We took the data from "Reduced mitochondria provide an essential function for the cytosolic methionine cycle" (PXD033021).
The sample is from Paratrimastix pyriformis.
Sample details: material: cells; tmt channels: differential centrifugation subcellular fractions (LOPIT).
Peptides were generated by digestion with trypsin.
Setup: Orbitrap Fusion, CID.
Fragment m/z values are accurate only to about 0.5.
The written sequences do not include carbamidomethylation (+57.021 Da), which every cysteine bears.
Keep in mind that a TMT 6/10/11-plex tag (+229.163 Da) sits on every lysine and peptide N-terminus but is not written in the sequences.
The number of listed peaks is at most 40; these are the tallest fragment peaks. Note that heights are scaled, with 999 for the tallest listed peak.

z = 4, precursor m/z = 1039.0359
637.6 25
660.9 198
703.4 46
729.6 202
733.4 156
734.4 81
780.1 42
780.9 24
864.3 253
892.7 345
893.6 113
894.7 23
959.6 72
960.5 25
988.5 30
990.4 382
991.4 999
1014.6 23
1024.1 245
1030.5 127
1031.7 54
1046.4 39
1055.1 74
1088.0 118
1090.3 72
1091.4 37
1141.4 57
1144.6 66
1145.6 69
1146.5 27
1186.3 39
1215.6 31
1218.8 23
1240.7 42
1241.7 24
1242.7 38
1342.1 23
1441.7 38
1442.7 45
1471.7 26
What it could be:
- LCTEPEAPLCASCQQAQPVGPATPSPAGSMKPK | probable, 90%
Formula: C169[13C]12H297N44[15N]3O55S4 | Theoretical neutral mass: 4152.1085 Da | Backbone bonds with an ion: 11 of 32 | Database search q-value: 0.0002 | Protein match: Decapping nuclease (PAPYR_6546, A0ABQ8UGG1) | Neutral mass: 4152.114 Da
Ion assignments: 990.4 is y16++, 892.7 is y14++, 864.3 is y13++, 729.6 is y10++, 660.9 is y16+++, 733.4 is b4, 1030.5 is b7, 734.4 is b4 isotope, 959.6 is b6, 1090.3 is y18++, 1240.7 is b9, 1471.7 is b11, 960.5 is b6 isotope, 637.6 is y8++, 1241.7 is b9 isotope, 1014.6 is b16-H2O++, 1342.1 is y22++